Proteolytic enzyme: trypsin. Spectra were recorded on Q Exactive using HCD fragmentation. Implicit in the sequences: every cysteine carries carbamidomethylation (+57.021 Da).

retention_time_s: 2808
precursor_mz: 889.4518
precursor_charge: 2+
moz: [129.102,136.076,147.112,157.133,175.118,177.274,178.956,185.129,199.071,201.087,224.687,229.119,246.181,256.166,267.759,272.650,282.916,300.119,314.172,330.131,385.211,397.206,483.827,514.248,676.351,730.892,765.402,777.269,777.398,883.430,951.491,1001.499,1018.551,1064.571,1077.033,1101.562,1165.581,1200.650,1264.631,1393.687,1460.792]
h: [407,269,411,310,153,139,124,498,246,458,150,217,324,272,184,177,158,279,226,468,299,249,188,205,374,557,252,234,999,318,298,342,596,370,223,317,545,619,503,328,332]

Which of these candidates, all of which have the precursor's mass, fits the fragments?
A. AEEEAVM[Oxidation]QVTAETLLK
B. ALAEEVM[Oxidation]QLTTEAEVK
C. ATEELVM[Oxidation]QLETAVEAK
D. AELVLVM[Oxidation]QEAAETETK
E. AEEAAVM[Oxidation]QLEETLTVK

Answer: B
Matching the b and y ions to the spectrum gives 3 for A, 13 for B, 1 for C, 3 for D and 4 for E.

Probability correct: 99%
Peak annotations: 129.102 y1-H2O | 147.112 y1 | 157.133 a2 | 185.129 b2 | 201.087 int AE | 229.119 int EV | 246.181 y2 | 256.166 b3 | 314.172 int LAE | 330.131 int AEE | 385.211 b4 | 514.248 b5 | 676.351 y6 | 777.398 y7 | 1001.499 b9 | 1018.551 y9 | 1165.581 y10 | 1200.650 y11-CH4SO | 1264.631 y11 | 1393.687 y12